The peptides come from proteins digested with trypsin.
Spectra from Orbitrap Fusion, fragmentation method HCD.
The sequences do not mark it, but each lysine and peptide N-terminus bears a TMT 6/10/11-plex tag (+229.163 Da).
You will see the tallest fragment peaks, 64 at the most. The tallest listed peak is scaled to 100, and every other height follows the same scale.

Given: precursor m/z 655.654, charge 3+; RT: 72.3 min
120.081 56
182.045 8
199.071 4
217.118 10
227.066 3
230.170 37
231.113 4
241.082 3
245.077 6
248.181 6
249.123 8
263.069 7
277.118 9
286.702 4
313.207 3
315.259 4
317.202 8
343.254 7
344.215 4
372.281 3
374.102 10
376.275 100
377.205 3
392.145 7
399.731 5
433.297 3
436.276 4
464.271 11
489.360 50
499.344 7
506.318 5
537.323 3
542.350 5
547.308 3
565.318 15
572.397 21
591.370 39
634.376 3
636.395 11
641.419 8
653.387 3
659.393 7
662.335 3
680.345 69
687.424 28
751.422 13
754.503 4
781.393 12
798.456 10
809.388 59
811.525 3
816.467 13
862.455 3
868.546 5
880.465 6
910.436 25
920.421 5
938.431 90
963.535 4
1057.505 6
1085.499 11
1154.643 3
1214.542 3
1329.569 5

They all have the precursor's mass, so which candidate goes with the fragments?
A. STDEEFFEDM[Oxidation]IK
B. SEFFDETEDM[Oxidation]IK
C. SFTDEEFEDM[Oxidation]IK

C (SFTDEEFEDM[Oxidation]IK). b and y ions matched: 10 for A, 9 for B and 14 for C.

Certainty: 99%
Peak assignments: 376.275 -> y1, 938.431 -> b6, 680.345 -> b4, 809.388 -> b5, 120.081 -> F immonium, 489.360 -> y2, 230.170 -> tag ion, 687.424 -> y4-CH4SO, 910.436 -> a6, 572.397 -> y3-CH4SO, 565.318 -> b3, 751.422 -> y4, 816.467 -> y5-CH4SO, 781.393 -> a5, 464.271 -> b2, 1085.499 -> b7, 636.395 -> y3, 277.118 -> internal EF, 317.202 -> b1, 249.123 -> internal FT, 392.145 -> internal FED, 263.069 -> internal DM[Oxidation], 245.077 -> internal DE, 1057.505 -> a7, 880.465 -> y5, 1329.569 -> b9, 920.421 -> b6-H2O, 231.113 -> internal FT-H2O, 963.535 -> y6-CH4SO, 436.276 -> a2, 547.308 -> b3-H2O, 862.455 -> y5-H2O, 227.066 -> internal DE-H2O, 1214.542 -> b8, 662.335 -> b4-H2O, 537.323 -> a3